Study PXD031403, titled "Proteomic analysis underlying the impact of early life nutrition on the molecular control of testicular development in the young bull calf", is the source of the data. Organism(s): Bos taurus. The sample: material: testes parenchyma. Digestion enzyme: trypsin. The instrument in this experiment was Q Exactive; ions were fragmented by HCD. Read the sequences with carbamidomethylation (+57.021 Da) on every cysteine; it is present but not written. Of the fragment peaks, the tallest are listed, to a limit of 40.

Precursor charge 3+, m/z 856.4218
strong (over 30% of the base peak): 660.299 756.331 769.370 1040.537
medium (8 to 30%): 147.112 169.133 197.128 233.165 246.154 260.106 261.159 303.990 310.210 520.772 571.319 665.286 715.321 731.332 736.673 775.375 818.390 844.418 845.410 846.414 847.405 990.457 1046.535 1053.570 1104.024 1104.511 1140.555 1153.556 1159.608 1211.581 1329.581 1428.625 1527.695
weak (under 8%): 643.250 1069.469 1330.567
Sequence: FNDEHIPESPYVVPVIAPSDDAR
Conf.: 99%
Mass error: +3.7 ppm
Cleavages seen: 13 of 22
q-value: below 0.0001
Observed mass: 2566.244 Da
Fragment assignments: y10 (1040.537) | y6 (660.299) | b6 (756.331) | y8 (844.418) | y7 (731.332) | b20^2+ (1104.024) | y21^2+ (1153.556) | y10^2+ (520.772) | b19^2+ (1046.535) | int(VP) (197.128) | b13 (1527.695) | int(VP-28) (169.133) | b11^2+ (665.286) | b12 (1428.625) | int(PVI) (310.210) | y2 (246.154) | b11 (1329.581) | b9 (1069.469) | b5 (643.250)